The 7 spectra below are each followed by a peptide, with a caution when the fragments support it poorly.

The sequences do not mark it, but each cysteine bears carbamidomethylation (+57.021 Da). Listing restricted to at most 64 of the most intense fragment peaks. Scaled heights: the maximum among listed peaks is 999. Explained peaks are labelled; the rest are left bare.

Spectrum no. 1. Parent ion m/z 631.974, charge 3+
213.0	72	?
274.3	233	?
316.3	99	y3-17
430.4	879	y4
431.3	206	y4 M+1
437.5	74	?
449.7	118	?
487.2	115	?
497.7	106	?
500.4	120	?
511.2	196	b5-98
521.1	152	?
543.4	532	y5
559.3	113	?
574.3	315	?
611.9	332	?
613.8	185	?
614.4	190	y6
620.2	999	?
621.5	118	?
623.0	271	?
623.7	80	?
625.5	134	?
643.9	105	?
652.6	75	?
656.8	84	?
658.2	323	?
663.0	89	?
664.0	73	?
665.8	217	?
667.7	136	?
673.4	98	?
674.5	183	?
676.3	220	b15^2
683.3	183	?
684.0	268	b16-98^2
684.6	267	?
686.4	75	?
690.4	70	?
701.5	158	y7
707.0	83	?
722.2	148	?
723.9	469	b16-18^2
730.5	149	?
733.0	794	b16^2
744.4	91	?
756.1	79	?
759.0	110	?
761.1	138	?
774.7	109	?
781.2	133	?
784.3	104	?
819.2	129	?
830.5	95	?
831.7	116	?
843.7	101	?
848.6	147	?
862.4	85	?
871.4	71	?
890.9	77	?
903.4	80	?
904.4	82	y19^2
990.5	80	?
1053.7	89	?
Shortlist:
  SLQS(ph)LPSGGAAGSSALPSAR	30%
  SLQSLPS(ph)GGAAGSSALPSAR	30%
  S(ph)LQSLPSGGAAGSSALPSAR	20%
  SLQSLPSGGAAGS(ph)SALPSAR	10%

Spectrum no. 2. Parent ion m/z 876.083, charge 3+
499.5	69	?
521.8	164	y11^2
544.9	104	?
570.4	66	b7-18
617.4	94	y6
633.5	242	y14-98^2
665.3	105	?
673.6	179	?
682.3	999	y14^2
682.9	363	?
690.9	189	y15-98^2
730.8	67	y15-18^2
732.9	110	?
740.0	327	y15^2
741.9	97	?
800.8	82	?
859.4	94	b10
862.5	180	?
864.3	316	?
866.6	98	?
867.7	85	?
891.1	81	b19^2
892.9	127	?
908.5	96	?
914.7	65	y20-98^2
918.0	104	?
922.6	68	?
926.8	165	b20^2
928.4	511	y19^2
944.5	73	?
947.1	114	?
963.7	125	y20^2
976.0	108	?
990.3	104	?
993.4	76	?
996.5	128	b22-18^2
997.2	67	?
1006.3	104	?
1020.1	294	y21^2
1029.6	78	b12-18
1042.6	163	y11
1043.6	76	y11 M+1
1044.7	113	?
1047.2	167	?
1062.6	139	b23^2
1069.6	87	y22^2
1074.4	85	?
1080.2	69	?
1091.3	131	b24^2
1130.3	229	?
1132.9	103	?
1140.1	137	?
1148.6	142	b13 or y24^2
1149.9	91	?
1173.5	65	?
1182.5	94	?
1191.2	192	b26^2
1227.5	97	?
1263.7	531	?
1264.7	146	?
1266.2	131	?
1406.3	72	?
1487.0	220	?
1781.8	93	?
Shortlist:
  TTGAASVLASSTTDPGS(ph)PVASANGSLAR	85%
PTMs: phosphorylation on S17

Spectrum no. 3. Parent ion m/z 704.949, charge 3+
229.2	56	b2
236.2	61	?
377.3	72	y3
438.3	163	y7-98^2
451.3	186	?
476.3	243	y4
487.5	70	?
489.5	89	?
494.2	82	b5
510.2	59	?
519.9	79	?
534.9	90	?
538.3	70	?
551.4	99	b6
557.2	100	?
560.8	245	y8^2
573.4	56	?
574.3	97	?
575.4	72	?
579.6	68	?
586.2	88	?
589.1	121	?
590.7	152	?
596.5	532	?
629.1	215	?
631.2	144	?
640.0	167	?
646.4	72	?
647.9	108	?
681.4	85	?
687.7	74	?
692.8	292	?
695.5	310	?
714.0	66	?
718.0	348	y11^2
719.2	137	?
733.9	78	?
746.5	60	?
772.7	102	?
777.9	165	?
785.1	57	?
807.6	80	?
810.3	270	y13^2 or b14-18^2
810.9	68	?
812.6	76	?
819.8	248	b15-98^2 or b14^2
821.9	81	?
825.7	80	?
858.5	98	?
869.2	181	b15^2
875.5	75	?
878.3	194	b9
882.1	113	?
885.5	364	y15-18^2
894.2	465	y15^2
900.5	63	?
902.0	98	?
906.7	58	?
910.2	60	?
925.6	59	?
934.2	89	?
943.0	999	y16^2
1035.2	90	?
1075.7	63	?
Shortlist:
  DLPPAGQQADM(ox)S(ph)SY(ph)VTTR	35%
  DLPPAGQQADM(ox)SS(ph)Y(ph)VTTR	20%
  DLPPAGQQADM(ox)S(ph)S(ph)YVTTR	20%
  DLPPAGQQADM(ox)SS(ph)YVTT(ph)R	5%

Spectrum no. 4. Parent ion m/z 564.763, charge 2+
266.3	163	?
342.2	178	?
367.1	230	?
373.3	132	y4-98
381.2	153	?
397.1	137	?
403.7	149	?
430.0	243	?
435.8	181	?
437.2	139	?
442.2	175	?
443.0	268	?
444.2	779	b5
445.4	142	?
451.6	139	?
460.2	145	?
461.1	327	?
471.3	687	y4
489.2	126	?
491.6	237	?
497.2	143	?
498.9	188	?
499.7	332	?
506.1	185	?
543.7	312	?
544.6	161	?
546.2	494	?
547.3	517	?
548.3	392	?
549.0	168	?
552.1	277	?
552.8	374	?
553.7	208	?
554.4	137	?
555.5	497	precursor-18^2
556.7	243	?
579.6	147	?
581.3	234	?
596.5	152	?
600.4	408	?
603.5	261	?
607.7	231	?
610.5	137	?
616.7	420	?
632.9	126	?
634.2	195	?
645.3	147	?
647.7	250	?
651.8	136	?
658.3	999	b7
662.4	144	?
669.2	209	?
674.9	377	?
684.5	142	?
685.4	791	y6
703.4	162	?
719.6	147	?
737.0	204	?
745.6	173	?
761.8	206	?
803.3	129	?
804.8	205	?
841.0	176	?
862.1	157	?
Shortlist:
  ATTAVDVST(ph)LA	70%
  ATTAVDVS(ph)TLA	10%

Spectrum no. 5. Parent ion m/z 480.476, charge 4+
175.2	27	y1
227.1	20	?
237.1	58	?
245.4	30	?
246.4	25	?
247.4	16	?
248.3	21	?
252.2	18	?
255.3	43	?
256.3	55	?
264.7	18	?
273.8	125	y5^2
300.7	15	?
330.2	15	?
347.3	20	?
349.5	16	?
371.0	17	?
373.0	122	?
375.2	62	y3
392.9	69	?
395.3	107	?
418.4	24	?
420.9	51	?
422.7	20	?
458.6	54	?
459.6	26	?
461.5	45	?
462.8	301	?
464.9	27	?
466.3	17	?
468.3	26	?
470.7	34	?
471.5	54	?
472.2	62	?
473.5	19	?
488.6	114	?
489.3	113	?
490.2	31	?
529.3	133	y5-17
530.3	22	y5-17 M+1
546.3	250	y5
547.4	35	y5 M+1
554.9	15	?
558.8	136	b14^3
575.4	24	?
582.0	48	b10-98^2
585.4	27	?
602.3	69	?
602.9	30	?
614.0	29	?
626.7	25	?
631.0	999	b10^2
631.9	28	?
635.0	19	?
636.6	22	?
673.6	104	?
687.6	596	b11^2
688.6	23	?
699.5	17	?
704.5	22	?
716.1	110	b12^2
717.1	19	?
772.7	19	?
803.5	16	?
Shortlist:
  T(ph)HIEHITQYGIGNEAR	90%
  THIEHIT(ph)QYGIGNEAR	5%
PTMs: phosphorylation on T1

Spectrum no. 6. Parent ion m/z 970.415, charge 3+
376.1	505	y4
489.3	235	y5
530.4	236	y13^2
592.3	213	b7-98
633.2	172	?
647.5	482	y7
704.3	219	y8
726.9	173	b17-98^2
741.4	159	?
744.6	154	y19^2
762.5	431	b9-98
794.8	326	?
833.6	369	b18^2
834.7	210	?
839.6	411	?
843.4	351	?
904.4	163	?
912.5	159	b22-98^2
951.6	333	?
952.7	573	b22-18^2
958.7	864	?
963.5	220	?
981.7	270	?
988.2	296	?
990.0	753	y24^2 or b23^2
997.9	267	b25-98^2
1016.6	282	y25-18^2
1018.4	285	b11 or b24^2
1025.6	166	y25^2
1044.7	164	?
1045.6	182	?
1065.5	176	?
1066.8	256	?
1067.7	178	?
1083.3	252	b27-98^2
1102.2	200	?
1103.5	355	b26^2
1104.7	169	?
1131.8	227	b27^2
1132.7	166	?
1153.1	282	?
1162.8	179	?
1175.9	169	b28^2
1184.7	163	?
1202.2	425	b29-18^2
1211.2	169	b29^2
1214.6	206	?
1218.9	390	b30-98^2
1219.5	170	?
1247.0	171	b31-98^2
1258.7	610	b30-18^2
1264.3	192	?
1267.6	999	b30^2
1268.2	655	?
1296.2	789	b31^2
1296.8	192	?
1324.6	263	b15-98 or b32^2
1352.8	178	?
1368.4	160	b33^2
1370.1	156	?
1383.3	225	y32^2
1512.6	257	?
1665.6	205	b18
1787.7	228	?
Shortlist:
  SGYGS(ph)ASGLASM(ox)GEAGADGGAAGGGLGSALGGSR	30%
  SGYGSAS(ph)GLASM(ox)GEAGADGGAAGGGLGSALGGSR	25%
  S(ph)GYGSASGLASM(ox)GEAGADGGAAGGGLGSALGGSR	20%
  SGYGSASGLAS(ph)M(ox)GEAGADGGAAGGGLGSALGGSR	15%

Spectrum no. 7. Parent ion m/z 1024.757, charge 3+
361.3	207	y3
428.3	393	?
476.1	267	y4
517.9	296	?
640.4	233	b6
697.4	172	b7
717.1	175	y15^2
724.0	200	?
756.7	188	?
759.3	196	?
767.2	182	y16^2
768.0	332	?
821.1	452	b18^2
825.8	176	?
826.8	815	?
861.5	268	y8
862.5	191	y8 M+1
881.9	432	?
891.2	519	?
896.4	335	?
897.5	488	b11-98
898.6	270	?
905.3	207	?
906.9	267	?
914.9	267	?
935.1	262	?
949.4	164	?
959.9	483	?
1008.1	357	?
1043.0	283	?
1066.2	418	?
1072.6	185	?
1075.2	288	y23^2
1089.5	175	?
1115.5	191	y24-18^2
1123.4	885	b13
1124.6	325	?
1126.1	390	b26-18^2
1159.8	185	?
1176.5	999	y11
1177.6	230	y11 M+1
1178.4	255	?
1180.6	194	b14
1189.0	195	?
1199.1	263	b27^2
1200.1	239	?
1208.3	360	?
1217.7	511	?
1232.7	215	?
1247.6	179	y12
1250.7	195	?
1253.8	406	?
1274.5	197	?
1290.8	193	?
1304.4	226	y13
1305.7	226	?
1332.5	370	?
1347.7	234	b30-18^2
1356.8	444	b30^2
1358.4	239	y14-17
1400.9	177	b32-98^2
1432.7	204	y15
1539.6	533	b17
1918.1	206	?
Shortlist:
  RSSS(ph)AAGGAVAGAGPM(ox)DTGAGAGEEGQAEDEGR	35%
  RSS(ph)SAAGGAVAGAGPM(ox)DTGAGAGEEGQAEDEGR	30%
  RS(ph)SSAAGGAVAGAGPM(ox)DTGAGAGEEGQAEDEGR	30%

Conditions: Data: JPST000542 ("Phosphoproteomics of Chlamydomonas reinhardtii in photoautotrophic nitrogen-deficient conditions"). Enzymatic digestion was performed using trypsin. Instrument | LTQ Orbitrap. Expect fragment mass errors of up to 0.5 m/z.